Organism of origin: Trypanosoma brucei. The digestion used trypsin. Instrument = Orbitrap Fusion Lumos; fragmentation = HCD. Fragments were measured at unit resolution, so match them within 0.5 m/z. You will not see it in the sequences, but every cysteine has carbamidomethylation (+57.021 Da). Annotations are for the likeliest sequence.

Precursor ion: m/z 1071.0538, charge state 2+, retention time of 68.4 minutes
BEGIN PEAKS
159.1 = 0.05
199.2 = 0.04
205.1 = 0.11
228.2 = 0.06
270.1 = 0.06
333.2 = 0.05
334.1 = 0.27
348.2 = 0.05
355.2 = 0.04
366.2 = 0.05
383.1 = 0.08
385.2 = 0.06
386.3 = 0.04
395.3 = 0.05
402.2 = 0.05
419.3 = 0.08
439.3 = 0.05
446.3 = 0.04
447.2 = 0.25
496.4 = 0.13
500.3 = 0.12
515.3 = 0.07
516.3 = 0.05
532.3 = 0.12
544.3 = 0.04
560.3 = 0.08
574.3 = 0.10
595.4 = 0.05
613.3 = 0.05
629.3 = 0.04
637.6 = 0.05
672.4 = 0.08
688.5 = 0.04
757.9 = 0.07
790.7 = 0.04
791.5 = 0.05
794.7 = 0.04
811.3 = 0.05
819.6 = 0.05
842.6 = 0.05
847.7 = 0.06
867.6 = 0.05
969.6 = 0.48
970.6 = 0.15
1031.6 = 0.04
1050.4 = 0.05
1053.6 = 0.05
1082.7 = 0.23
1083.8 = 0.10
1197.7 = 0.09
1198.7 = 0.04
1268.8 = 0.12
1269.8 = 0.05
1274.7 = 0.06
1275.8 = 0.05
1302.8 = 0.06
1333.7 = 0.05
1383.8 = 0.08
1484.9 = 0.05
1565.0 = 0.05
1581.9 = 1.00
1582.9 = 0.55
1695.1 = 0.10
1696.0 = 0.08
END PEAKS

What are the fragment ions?
333.2 = y_3 +SAR; 446.3 = y_4 +L; 574.3 = y_6 +GA; 969.6 = y_10; 1082.7 = y_11 +I; 1197.7 = y_12 +D; 1268.8 = y_13 +A; 1383.8 = y_14 +D; 1484.9 = y_15 +T; 1581.9 = y_16 +P; 791.5 = y_16(2+); 1695.1 = y_17 +L; 205.1 = b_2 +GM[Oxidation]; 334.1 = b_3 +E; 447.2 = b_4 +L; 560.3 = b_5 +L; 228.2 = y_2-H2O; 500.3 = y_5-NH3; 1565.0 = y_16-NH3; 419.3 = a_4; 532.3 = a_5; 1031.6 = a_10; 970.6 = y_10 iso1; 1083.8 = y_11 iso1; 1198.7 = y_12 iso1; 1582.9 = y_16 iso1; 1696.0 = y_17 iso1

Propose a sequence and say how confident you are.
GM[Oxidation]ELLPTDADIPNALGALSAR
Chance of being right: 0.99